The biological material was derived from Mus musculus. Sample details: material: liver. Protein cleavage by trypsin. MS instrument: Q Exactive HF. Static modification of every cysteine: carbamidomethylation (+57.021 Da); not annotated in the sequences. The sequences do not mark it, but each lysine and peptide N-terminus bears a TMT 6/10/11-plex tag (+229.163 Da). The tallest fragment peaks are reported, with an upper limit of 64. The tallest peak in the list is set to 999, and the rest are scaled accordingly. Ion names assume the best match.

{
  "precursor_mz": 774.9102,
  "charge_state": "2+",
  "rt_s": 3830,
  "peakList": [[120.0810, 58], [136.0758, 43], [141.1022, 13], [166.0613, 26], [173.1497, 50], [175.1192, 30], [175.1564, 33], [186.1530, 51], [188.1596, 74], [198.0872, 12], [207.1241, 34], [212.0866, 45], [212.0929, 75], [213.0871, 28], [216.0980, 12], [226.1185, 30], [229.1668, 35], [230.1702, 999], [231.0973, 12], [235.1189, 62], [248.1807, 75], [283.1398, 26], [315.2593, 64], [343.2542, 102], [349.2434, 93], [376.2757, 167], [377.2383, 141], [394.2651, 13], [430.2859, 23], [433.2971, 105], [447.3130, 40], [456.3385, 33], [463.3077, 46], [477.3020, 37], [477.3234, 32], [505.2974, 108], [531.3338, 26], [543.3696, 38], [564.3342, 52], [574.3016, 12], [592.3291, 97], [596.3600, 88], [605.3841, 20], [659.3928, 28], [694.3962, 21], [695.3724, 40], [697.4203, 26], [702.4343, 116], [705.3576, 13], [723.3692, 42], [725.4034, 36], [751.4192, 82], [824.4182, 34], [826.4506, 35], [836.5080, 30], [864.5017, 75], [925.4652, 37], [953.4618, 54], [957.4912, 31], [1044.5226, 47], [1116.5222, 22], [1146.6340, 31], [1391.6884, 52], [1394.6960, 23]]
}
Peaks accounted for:
376.2757: y1+
433.2971: y2+
596.3600: y3+
725.4034: y4+
826.4506: y5+
957.4912: y6+
1044.5226: y7+
377.2383: b1+
505.2974: b2+
592.3291: b3+
723.3692: b4+
824.4182: b5+
953.4618: b6+
1116.5222: b7+
705.3576: b4-H2O+
349.2434: a1+
477.3020: a2+
564.3342: a3+
695.3724: a4+
925.4652: a6+
120.0810: immonium F
136.0758: immonium Y
230.1702: whole tag
Likeliest peptide: FQSMTEYGK
Conf.: 0.99
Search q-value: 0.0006
Organism: Mus musculus
Neutral mass: 1547.806 Da
Peptide ends: one end was not made by the enzyme
Order not shown by the fragments: none